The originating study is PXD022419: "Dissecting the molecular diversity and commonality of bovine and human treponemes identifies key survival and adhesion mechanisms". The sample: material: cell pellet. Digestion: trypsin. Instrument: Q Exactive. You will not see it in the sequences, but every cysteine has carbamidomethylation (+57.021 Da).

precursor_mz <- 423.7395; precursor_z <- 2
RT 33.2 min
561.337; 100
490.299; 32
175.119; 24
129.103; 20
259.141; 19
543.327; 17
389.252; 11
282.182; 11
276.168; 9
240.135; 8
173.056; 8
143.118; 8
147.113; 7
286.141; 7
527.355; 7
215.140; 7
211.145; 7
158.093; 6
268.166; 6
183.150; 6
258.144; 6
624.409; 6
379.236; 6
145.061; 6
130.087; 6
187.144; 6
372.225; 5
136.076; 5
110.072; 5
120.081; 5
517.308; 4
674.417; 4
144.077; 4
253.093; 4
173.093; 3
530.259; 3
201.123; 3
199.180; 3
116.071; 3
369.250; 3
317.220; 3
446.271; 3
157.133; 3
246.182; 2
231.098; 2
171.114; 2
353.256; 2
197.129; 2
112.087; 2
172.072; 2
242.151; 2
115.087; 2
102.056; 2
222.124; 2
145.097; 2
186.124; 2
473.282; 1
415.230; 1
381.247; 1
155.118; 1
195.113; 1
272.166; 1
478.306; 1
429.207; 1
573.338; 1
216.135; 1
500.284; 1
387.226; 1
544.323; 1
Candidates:
* DGIATITR	very high
Molecular formula: C35H63N11O13 | Precursor error: +4.4 ppm | Explained intensity: 63% | Cleavages seen: 6 of 7 | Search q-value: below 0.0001 | Residues the ladder does not order: D1-G2
Fragment annotation:
- 175.119: y1
- 276.168: y2
- 389.252: y3
- 490.299: y4
- 561.337: y5
- 674.417: y6
- 173.056: b2
- 286.141: b3
- 158.093: y1-17
- 259.141: y2-17
- 372.225: y3-17
- 543.327: y5-18
- 272.166: y5-18^2
- 145.061: a2
- 258.144: a3
- 415.230: precursor-17^2
- 143.118: int GI-28
- 145.097: int AT-28
- 171.114: int GI
- 173.093: int AT
- 187.144: int TI-28
- 197.129: int TI-18
- 215.140: int TI
- 242.151: int GIA
- 387.226: int ATIT
- 112.087: R-17 immonium
Probable co-eluting peptide: TGKQDLPPLAVK, 3+, precursor 422.92. Ions: y1 147.113, y2 246.182, y3 317.220, y5 527.355, b5 530.259, y6 624.409